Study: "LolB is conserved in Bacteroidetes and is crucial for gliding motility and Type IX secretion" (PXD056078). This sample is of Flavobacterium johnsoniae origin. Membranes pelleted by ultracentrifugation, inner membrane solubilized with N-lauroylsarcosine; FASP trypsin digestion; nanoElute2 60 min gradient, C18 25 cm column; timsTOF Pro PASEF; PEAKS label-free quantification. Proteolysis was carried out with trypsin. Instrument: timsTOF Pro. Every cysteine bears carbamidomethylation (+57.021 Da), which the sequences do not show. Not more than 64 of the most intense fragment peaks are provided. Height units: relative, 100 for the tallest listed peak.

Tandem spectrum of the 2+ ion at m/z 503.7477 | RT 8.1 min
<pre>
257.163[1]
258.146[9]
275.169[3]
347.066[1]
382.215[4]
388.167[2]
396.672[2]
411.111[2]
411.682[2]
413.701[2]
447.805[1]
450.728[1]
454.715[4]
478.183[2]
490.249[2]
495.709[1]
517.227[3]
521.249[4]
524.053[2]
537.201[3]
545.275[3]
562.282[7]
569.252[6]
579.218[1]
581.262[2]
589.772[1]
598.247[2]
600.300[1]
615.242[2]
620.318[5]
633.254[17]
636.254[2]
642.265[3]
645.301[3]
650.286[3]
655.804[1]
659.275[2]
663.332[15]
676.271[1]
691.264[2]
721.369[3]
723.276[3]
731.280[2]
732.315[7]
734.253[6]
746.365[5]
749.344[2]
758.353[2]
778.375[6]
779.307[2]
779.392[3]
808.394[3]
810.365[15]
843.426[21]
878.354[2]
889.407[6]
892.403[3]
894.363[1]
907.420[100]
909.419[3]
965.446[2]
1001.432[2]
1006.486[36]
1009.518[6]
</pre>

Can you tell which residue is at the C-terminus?
K, that is, lysine.

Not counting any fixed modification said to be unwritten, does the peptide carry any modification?
Yes, list oxidation on M3.

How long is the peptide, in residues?
It contains 9 residues.

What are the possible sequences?
VPM(ox)TTADQK
Match probability: 0.99

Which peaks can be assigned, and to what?
258.146 -> y2-NH3, 275.169 -> y2, 562.282 -> y5, 633.254 -> PM(ox)TTAD internal, 663.332 -> y6, 732.315 -> b7, 746.365 -> y7-CH4SO, 810.365 -> y7, 889.407 -> y8-H2O, 907.420 -> y8, 1006.486 -> p

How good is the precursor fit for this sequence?
The calculated m/z is 503.7473, so the error is +0.7 ppm.